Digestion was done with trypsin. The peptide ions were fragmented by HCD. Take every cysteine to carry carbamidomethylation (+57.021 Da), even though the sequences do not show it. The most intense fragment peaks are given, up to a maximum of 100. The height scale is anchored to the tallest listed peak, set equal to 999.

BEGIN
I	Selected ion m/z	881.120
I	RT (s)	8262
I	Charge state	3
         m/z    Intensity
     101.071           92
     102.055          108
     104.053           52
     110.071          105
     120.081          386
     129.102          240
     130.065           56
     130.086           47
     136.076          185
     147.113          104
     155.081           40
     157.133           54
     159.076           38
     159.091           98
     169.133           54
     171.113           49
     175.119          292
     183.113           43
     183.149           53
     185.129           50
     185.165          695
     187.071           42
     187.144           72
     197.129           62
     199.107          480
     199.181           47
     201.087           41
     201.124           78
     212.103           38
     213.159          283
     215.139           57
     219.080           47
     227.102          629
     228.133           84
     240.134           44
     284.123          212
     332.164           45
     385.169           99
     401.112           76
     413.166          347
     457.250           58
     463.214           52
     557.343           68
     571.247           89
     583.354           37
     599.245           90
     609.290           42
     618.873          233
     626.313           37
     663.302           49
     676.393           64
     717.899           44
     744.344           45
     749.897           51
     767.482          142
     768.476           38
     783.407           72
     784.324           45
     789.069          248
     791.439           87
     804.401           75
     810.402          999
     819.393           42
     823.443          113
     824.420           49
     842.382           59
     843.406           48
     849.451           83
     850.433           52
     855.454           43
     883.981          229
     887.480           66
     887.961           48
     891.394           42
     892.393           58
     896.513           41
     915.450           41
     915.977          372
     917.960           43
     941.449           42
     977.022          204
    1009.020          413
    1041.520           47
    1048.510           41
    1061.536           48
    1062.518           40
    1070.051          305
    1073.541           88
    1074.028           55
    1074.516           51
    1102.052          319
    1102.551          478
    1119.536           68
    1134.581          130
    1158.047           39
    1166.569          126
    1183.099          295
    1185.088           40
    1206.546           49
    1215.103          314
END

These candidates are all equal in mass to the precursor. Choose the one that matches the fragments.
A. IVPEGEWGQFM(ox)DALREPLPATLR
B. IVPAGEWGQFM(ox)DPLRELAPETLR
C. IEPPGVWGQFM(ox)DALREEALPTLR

A, i.e. IVPEGEWGQFM(ox)DALREPLPATLR. Matched b and y ions stand at 17 for A, 7 for B and 1 for C.

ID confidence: near certain
Identified fragments: 175.12 (y1 +R), 557.34 (y5), 767.48 (y7 +PL), 896.51 (y8 +E), 583.35 (y10++ +LR), 618.87 (y11++ +A), 676.39 (y12++ +D), 749.90 (y13++ +M(ox)), 823.44 (y14++ +F), 887.48 (y15++ +Q), 915.98 (y16++ +G), 1009.02 (y17++ +W), 1073.54 (y18++ +E), 1102.05 (y19++ +G), 1166.57 (y20++ +E), 1215.10 (y21++ +P), 810.40 (y21+++), 213.16 (b2 +IV), 791.44 (y14-CH4SO++), 883.98 (y16-CH4SO++), 977.02 (y17-CH4SO++), 1070.05 (y19-CH4SO++), 1134.58 (y20-CH4SO++), 1158.05 (y20-NH3++), 1183.10 (y21-CH4SO++), 185.17 (a2), 284.12 (internal-PEG), 413.17 (internal-PEGE), 599.25 (internal-PEGEW), 101.07 (imm. Q), 102.06 (imm. E), 104.05 (imm. M), 120.08 (imm. F), 159.09 (imm. W), 1102.55 (y19++ 13C)